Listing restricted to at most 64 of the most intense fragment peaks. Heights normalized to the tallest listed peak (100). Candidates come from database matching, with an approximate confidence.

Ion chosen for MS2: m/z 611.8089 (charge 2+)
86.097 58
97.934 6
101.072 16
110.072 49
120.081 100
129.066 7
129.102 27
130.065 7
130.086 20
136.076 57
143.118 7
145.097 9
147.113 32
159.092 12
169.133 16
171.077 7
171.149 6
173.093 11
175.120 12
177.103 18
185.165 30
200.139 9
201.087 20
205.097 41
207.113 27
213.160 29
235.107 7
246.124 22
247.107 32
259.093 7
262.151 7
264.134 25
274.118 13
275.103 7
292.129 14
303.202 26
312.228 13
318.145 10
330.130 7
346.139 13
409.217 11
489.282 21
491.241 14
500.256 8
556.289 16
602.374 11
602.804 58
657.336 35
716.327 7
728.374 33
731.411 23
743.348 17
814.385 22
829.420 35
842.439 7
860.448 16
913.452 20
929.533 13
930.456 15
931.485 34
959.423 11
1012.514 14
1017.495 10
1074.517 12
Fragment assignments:
86.097	imm. L/I
101.072	a1
129.102	y1-18
130.086	y1-17
136.076	imm. Y
147.113	y1
159.092	imm. W
264.134	a2
274.118	b2-18
275.103	b2-17
292.129	b2
303.202	y3
330.130	int AEE
346.139	b3-17
489.282	y4
602.374	y5
602.804	precursor-18^2+
716.327	b6-18
731.411	y6
842.439	y7-18
860.448	y7
931.485	y8
959.423	b8-18
Rank 1: QYAEEIWGVK (prob. 99%)
Mods: none
Error: +0.2 ppm
Explained intensity: 40%
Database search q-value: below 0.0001
Protein match: Alpha-1,4 glucan phosphorylase (NEMVEDRAFT_v1g149999, A7T8B9)
Position in protein: 149-158
Neutral mass: 1221.603 Da
Residues whose order the peaks leave open: Q1-Y2, G8-V9

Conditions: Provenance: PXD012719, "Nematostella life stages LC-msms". The sample is from Nematostella vectensis. Digestion: trypsin. The measurements used Q Exactive as the mass spectrometer and HCD for fragmentation.